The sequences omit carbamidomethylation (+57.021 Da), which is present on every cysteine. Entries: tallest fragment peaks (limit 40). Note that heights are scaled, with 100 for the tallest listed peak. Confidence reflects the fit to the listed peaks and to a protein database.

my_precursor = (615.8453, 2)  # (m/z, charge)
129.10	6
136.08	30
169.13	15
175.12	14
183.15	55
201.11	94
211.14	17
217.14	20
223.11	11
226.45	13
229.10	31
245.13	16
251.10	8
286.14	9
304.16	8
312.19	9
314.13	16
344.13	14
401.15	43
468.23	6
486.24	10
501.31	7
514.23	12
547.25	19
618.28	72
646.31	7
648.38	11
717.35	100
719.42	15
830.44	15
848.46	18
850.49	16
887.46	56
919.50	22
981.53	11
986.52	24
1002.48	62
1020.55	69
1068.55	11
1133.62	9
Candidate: PITAEAFGVVAR
Conf.: secure, 99%
Mods: none
Monoisotopic mass: 1229.6768 Da
Precursor mass error: -0.6 ppm
Explained intensity: 26%
Cleavages seen: 8 of 11
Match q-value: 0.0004
Measured neutral mass: 1229.676 Da
Residues the ladder does not order: G8-A11
Fragment ions:
y10 1020.55
a2 183.15
y9 919.50
y8 848.46
b2 211.14
y7 719.42
y1 175.12
y6 648.38
b3 312.19
y11 1133.62
int(FGV) 304.16
y5 501.31

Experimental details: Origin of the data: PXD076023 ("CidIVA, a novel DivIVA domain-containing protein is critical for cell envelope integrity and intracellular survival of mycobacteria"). Experimental condition: organism: Mycobacterium smegmatis; material: cell lysate immunoprecipitate; treatment: anti-FLAG pull-down; time: 12 h growth. Enzyme: trypsin. Data were collected with HCD fragmentation on orbitrap.